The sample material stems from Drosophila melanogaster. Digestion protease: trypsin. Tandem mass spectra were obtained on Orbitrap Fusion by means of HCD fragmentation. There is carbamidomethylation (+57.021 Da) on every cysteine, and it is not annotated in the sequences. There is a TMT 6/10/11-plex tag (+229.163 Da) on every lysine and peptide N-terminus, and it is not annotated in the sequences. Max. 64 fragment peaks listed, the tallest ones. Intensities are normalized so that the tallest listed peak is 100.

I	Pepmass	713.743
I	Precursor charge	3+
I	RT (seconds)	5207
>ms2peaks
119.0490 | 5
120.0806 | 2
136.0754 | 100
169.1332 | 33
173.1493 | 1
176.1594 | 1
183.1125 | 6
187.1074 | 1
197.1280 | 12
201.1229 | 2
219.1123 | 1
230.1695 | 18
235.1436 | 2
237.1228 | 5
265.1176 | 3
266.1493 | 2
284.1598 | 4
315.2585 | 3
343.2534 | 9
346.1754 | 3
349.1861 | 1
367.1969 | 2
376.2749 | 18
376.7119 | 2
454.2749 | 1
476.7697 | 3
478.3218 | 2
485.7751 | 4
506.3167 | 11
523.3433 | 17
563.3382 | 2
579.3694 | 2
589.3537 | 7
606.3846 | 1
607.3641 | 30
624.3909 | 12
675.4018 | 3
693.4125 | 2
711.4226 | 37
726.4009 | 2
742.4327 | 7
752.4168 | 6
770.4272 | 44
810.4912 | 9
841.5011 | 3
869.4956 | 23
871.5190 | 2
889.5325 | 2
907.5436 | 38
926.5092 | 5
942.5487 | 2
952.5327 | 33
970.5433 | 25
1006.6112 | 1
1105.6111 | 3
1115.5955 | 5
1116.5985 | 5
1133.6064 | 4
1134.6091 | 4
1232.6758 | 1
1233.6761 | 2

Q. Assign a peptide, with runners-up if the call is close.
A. LYTYVTYVPVSTFK
How sure: secure
Lower-ranked matches: none

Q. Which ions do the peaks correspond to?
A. 120.0806 immonium F | 136.0754 immonium Y | 169.1332 int(VP-28) | 183.1125 int(VT-18) | 187.1074 int(VS) | 197.1280 int(VP) | 201.1229 int(VT) | 230.1695 whole tag | 237.1228 int(YT-28) | 265.1176 int(YT) | 266.1493 int(PVS-18) | 284.1598 int(PVS) | 315.2585 a1 | 343.2534 b1 | 376.2749 y1 | 454.2749 y6(2+) | 478.3218 a2 | 506.3167 b2 | 523.3433 y2 | 579.3694 a3 | 589.3537 b3-18 | 606.3846 y3-18 | 607.3641 b3 | 624.3909 y3 | 693.4125 y4-18 | 711.4226 y4 | 742.4327 a4 | 752.4168 b4-18 | 770.4272 b4 | 810.4912 y5 | 841.5011 a5 | 869.4956 b5 | 889.5325 y6-18 | 907.5436 y6 | 942.5487 a6 | 952.5327 b6-18 | 970.5433 b6 | 1006.6112 y7 | 1105.6111 a7 | 1115.5955 b7-18 | 1116.5985 b7-18+i | 1133.6064 b7 | 1134.6091 b7+i | 1232.6758 b8 | 1233.6761 b8+i

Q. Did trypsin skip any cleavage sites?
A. There are none.

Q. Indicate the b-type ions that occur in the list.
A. b1, b2, b3, b4, b5, b6, b7 and b8.

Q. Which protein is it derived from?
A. Large ribosomal subunit protein eL31 (RpL31, Q9V597), residues 99 to 112.